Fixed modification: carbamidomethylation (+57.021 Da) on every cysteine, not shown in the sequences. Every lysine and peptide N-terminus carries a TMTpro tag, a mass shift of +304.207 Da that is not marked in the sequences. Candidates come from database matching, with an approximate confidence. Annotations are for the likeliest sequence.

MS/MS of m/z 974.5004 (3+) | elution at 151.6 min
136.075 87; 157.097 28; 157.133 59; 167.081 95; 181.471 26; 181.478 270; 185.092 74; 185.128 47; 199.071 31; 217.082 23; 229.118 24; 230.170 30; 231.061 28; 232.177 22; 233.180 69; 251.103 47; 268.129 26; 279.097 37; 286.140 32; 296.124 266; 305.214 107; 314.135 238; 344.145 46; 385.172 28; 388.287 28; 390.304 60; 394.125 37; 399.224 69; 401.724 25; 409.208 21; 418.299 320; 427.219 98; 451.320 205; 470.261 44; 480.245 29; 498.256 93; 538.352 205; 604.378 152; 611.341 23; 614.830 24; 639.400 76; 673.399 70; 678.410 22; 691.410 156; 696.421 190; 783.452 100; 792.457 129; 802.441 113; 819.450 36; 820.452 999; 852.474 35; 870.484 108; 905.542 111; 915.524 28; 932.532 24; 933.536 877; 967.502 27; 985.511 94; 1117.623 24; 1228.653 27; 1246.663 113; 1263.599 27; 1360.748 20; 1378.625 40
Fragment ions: 136.075: imm. Y, 157.097: internal PS-CO, 157.133: internal IA-CO, 167.081: internal PS-H2O, 185.092: internal PS, 185.128: internal IA, 199.071: internal SE-H2O, 217.082: internal SE, 229.118: internal ID, 231.061: internal DD, 251.103: internal DY-CO, 279.097: internal DY, 296.124: internal PSE-H2O, 305.214: intact tag, 314.135: internal PSE, 344.145: internal IDD, 390.304: a1, 394.125: internal DDY, 418.299: b1, 427.219: internal SEIP, 451.320: y1, 498.256: internal PSEIA, 538.352: y2, 604.378: b2, 611.341: internal PSEIAI, 639.400: y3, 673.399: b3-H2O, 678.410: y4-H2O, 691.410: b3, 696.421: y4, 783.452: y5, 792.457: a4, 802.441: b4-H2O, 820.452: b4, 852.474: y6-H2O, 870.484: y6, 905.542: a5, 915.524: b5-H2O, 933.536: b5, 967.502: y7-H2O, 985.511: y7, 1117.623: b7, 1228.653: b8-H2O, 1246.663: b8, 1263.599: y9, 1378.625: y10
Match: LWSEIPSEIAIDDYDSSGTSK
Match probability: 99%
Calculated monoisotopic mass: 2920.4839 Da
Error: -1.5 ppm
Intensity explained: 88%
Bond coverage: 16 of 20
Source protein: Inositol 1,4,5-trisphosphate-gated calcium channel ITPR1 (Itpr1, P11881)
Position in protein: 806-826
Residues whose order the peaks leave open: P6-S7, I9-I11, D13-Y14

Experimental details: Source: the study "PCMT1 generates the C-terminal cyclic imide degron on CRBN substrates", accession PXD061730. The study covers Homo sapiens and Mus musculus. The sample: run type: fraction series; material: hippocampus; tmt channels: wild type and Crbn knockout mice (4 each); fraction: 4. The protease used was trypsin. The instrument was Orbitrap Eclipse, and the fragmentation method was HCD.